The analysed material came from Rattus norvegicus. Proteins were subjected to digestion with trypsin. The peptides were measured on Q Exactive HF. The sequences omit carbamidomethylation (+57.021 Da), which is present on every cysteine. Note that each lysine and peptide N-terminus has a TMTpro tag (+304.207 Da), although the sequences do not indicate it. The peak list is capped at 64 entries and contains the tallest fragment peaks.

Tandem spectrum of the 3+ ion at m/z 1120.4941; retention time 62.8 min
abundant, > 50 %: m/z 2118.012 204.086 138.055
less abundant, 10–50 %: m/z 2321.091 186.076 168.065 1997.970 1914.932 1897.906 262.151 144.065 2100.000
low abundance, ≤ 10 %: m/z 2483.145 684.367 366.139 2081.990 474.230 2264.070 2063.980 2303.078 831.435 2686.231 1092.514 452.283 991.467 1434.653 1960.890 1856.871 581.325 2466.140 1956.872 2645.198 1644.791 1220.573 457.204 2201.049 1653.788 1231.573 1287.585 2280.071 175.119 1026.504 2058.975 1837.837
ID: FEN[+1444.5339]QTCFPLPDSR
Match confidence: 90%
Other candidates: -
Molecular formula: C134[13C]7H220N24[15N]2O65S | Calculated mass: 3358.4605 Da | Error: -0.0 ppm | Explained intensity: 84% | Bonds covered: 10 of 12 | Protein match: Versican core protein (Fragments) (Vcan, Q9ERB4) | Protein positions: 328-340 | Precursor neutral mass: 3358.460 Da
Interpreted peaks:
* 175.119 = y1 +R
* 262.151 = y2 +S
* 474.230 = y4 +PD
* 684.367 = y6 +PL
* 831.435 = y7 +F
* 991.467 = y8 +C
* 1092.514 = y9 +T
* 1220.573 = y10 +Q
* 452.283 = b1 +F
* 581.325 = b2 +E
* 1231.573 = b7
* 1653.788 = b11
* 457.204 = y4-NH3
* 138.055 = oxonium HexNAc fragment
* 144.065 = oxonium HexNAc fragment
* 168.065 = oxonium HexNAc-2H2O
* 186.076 = oxonium HexNAc-H2O
* 204.086 = oxonium HexNAc
* 366.139 = oxonium HexHexNAc
* 1914.932 = Y0
* 2118.012 = Y1
* 2264.070 = Y1+Fuc
* 2321.091 = Y2
* 2483.145 = Y3
* 2645.198 = Y4